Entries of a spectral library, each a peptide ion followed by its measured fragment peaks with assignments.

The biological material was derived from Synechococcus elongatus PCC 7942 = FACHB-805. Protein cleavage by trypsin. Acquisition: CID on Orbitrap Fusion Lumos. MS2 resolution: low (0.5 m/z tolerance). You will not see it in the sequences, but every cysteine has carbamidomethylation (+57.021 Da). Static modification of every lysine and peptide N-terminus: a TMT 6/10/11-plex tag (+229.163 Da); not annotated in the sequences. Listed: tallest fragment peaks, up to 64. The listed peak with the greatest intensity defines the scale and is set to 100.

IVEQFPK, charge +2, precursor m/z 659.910
230.17 40
315.22 12 a1
342.36 8
343.30 38 b1
358.32 21 y1-18
376.36 55 y1
442.42 31 b2
448.45 7
472.48 14
473.41 100 y2
474.46 8 y2 isotope
475.45 7
489.44 19
502.42 6
512.44 9
529.27 6
539.55 7
543.43 6 a3
545.59 14
546.40 8
570.49 8
571.41 41 b3
572.52 9 b3 isotope
608.41 8
615.15 13
620.51 22 y3
628.77 7
631.51 46
632.46 7
636.24 6
641.53 19
642.56 24
644.96 12
650.27 52
651.30 27
699.60 40 b4
709.58 7
730.44 13
731.54 16 y4-17
748.63 14 y4
773.59 5
778.55 6
818.64 6 a5
846.57 83 b5
847.58 8 b5 isotope
871.73 10
876.52 5
877.59 27 y5
941.66 9
974.78 6
975.86 13
976.76 42 y6
977.53 6
1087.79 7
1088.76 8
1089.70 16
1090.91 7
1144.82 9
1159.84 13
1160.74 38
1161.81 31
1162.81 18
1163.84 19
1164.76 14
Match probability: 99%

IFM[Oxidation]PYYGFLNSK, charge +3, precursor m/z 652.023
376.35 28 y1
435.12 8
436.01 6
439.47 6
445.38 9 y2-18
447.88 6 y6^2
449.35 13 b5^2
450.18 6
463.37 20 y2
494.57 12
520.77 4
529.43 5 y7^2
530.78 17 b6^2
531.53 13
551.13 31
559.42 34 b7^2
560.40 20
561.41 5
574.58 14
577.43 49 y3
578.50 11 y3 isotope
598.44 5
601.48 5
607.72 100
608.61 6
614.36 10
616.45 14
619.21 41
620.17 5
622.57 30
624.93 9
625.64 6
629.81 4
630.61 4
631.65 4
633.09 62 b8^2
634.38 68
635.48 14
636.46 8
637.51 12 b3
640.51 15
641.75 4
643.11 43
643.94 28
644.60 16
646.14 13 prec-18^3
672.55 6 y4-18
673.53 13 y4-17
689.60 59 b9^2
690.48 22 y4
746.81 6
781.29 4
790.18 44 b11^2
791.13 11
877.66 8
894.60 7 y6
897.62 7 b5
898.61 5
1060.64 10 b6
1061.61 6 b6 isotope
1117.68 15 b7
1118.67 9 b7 isotope
1264.75 7 b8
1265.72 7 b8 isotope
Match probability: 99%

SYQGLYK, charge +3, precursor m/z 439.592
136.00 3 imm Y
230.17 4
243.87 7
252.72 17
270.09 27 y2^2
270.73 3
276.14 4
296.75 3
317.84 3
326.42 36
327.32 4
332.12 13
333.01 13
343.34 3
355.25 5 y4^2
361.95 6
367.30 3
376.17 98 y1
377.13 10 y1 isotope
381.20 4
389.74 89 b5^2
391.99 8
405.94 80
406.87 9
408.45 11
421.34 5
422.44 17
423.51 3
427.76 3
430.01 11
431.04 3
432.78 5
469.96 16
471.34 37 b6^2
487.46 3
488.46 2
503.57 3
504.39 75
505.39 18
506.40 4
538.39 6
539.41 100 y2
540.36 9 y2 isotope
580.75 8
581.64 3
582.48 2
592.41 9
605.46 3
608.41 4 b3
651.44 7
652.52 4
663.44 54
664.48 28
665.42 53 b4
666.46 7 b4 isotope
704.56 7
705.56 3
719.57 3
720.53 3
721.49 3
778.47 21 b5
779.34 3 b5 isotope
810.48 7
811.51 2
Match probability: 95%

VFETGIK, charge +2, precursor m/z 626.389
188.16 3
229.08 4
230.10 50
231.14 4
301.20 30 a1
302.17 5
328.35 5
329.23 59 b1
330.24 8
376.28 49 y1
377.27 10 y1 isotope
448.43 5 a2
449.38 3
475.24 3
476.32 32 b2
477.35 9 b2 isotope
489.35 8 y2
490.41 3 y2 isotope
546.37 39 y3
547.47 11 y3 isotope
548.56 5
577.33 11 a3
578.35 5
603.64 5
604.62 22
605.37 62 b3
606.36 16 b3 isotope
617.52 38 prec-18^2
618.47 5
647.42 66 y4
648.50 22 y4 isotope
649.53 4
662.45 3
678.42 4 a4
706.41 25 b4
707.50 7 b4 isotope
758.57 9
763.50 20 b5
764.42 7 b5 isotope
776.45 33 y5
777.55 13 y5 isotope
848.53 6 a6
849.51 5
875.90 4
876.55 18 b6
877.54 9 b6 isotope
878.51 3
894.56 6
905.61 4 y6-18
922.83 4
923.53 100 y6
924.57 44 y6 isotope
925.57 11
1022.57 20
1023.61 9
1076.66 4
1077.61 5
1078.62 5
1093.63 18
1094.66 47
1095.64 59
1096.64 37
1097.72 36
1098.60 10
Match probability: 99%